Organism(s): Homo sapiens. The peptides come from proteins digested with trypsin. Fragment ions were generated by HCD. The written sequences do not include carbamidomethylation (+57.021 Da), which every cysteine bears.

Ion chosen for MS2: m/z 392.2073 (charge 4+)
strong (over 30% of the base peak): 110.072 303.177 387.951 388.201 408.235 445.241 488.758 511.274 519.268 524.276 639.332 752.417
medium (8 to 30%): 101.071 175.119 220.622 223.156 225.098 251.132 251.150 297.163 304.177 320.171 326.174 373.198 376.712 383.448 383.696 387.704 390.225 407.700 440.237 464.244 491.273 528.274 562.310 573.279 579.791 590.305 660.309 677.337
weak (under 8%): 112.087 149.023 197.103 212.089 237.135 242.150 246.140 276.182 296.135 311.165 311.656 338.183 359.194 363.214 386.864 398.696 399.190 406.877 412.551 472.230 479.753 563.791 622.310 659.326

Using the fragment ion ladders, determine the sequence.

The neutral mass is 1564.800 Da for the 4+ precursor at m/z 392.2073.

y series from the C-terminal end, starting value H2O + H+ (19.018):
y1 175.119: +156.101 = R
y2 303.177: +128.058 = Q
y3 440.237: +137.060 = H
y4 511.274: +71.037 = A
y5 639.332: +128.058 = Q
y6 752.417: +113.085 = L/I
Step from the final y ion to the whole peptide (MH+): 813.39 = an open gap

For the b series, read from the N-terminus and start from a proton (1.007):
b2 304.177: +303.170 = a gap that could be F + R
b4 519.268: +215.091 = a gap that could be N + T, or Q + S
b5 590.305: +71.037 = A
b6 677.337: +87.032 = S

Between the cleavages of b 677.337 and y 752.417, by the precursor mass: 137.06 = H

So far the sequence reads [gap 303.170][gap 215.091]ASHLQAHQR, with masses in place of the unread parts. I and L are not distinguished.

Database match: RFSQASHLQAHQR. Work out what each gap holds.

Gap 303.170 -> RF (303.170)
Gap 215.091 -> SQ (215.091)
The peptide's calculated mass is 1564.797 Da.

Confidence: 99%
Annotated peaks: 101.071 -> Imm-Q, 110.072 -> Imm-H, 112.087 -> Imm-R-17, 175.119 -> y(1), 197.103 -> int SH-28, 220.622 -> y(3)^2+, 223.156 -> int HL-28, 225.098 -> int SH, 242.150 -> int LQ, 251.132 -> b(4)-18^2+, 251.150 -> int HL, 276.182 -> a(2), 296.135 -> int ASH, 297.163 -> y(7)^3+, 303.177 -> y(2), 304.177 -> b(2), 311.656 -> y(5)-17^2+, 320.171 -> y(5)^2+, 326.174 -> y(8)^3+, 338.183 -> int SHL, 363.214 -> a(3), 373.198 -> b(3)-18, 376.712 -> y(6)^2+, 387.704 -> precursor-18^4+, 387.951 -> precursor-17^4+, 388.201 -> precursor-17^4+ 13C, 398.696 -> b(7)-18^2+, 399.190 -> b(7)-17^2+, 407.700 -> b(7)^2+, 440.237 -> y(3), 445.241 -> y(7)^2+, 464.244 -> b(8)^2+, 479.753 -> y(8)-18^2+, 488.758 -> y(8)^2+, 491.273 -> a(4), 511.274 -> y(4), 519.268 -> b(4), 524.276 -> y(9)^2+, 528.274 -> b(9)^2+, 562.310 -> a(5), 563.791 -> b(10)^2+, 573.279 -> b(5)-17, 579.791 -> y(10)-17^2+, 590.305 -> b(5), 622.310 -> y(5)-17, 639.332 -> y(5), 659.326 -> b(6)-18, 660.309 -> b(6)-17, 677.337 -> b(6), 752.417 -> y(6)